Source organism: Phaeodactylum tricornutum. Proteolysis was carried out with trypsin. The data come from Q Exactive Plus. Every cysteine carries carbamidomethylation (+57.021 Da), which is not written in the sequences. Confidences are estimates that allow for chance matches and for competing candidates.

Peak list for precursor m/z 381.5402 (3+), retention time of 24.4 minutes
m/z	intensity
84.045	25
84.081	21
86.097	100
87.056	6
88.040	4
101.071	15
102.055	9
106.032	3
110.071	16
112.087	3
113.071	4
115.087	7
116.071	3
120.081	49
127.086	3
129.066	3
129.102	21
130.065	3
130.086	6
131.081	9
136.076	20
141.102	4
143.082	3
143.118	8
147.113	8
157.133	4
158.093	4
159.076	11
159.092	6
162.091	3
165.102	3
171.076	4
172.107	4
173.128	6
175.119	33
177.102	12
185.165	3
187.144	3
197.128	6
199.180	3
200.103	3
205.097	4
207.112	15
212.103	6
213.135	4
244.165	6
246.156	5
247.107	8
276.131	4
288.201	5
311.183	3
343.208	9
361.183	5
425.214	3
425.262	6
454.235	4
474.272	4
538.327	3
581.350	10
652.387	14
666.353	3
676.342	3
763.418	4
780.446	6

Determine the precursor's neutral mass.
The value is 1141.599 Da, the product of (m/z − 1.00728) and 3.

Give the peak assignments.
{"immonium Q-NH3": 84.045, "immonium L/I": 86.097, "immonium Q": 101.071, "immonium H": 110.071, "immonium R-NH3": 112.087, "immonium F": 120.081, "int AG": 129.066, "a2": 131.081, "y1-NH3": 158.093, "b2": 159.076, "int QA-CO": 172.107, "y1": 175.119, "int GF-CO": 177.102, "int QA": 200.103, "int GF": 205.097, "y3(2+)": 213.135, "y2": 288.201, "y3": 425.262, "y5": 581.350, "y6": 652.387, "y7-NH3": 763.418, "y7": 780.446}

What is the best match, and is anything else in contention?
1. TGGFQAGVHLR	almost certain